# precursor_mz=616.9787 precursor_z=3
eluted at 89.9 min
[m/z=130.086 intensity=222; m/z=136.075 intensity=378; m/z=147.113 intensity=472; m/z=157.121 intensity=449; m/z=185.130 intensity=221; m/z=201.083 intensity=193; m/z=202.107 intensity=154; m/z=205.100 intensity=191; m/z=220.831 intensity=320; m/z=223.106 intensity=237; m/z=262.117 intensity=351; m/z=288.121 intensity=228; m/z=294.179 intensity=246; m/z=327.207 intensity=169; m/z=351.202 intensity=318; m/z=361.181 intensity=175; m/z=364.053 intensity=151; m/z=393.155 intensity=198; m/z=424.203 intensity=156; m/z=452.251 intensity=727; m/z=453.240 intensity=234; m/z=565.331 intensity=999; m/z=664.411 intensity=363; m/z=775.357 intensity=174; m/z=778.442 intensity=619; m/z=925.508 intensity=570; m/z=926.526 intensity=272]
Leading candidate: IAESYGATMFNVLTGFK (confidence 99%)
Mods: none; Theoretical neutral mass: 1847.9128 Da; Precursor error: +0.8 ppm; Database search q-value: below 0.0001; Protein's organism: Streptococcus pneumoniae; Observed mass: 1847.914 Da; Order not shown by the fragments: I1-A2, E3-M9
Annotation: y1 (147.11); y2 (294.18); y3 (351.20); y4 (452.25); y5 (565.33); y6 (664.41); y7 (778.44); y8 (925.51); b2 (185.13); y1-NH3 (130.09); b8-H2O (775.36); internal FN (262.12); internal AES (288.12); internal MFN (393.16); imm(Y) (136.08)

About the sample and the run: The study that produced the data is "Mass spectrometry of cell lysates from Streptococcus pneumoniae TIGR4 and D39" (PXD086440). The study's record names Streptococcus pneumoniae TIGR4 and Streptococcus pneumoniae D39. The sample: strain: D39; genotype: wild type; material: cell lysate; extract: size-exclusion fractions 4-5, >10 kDa, SDS-PAGE band. Proteins were proteolysed with trypsin. Instrument = Q Exactive HF.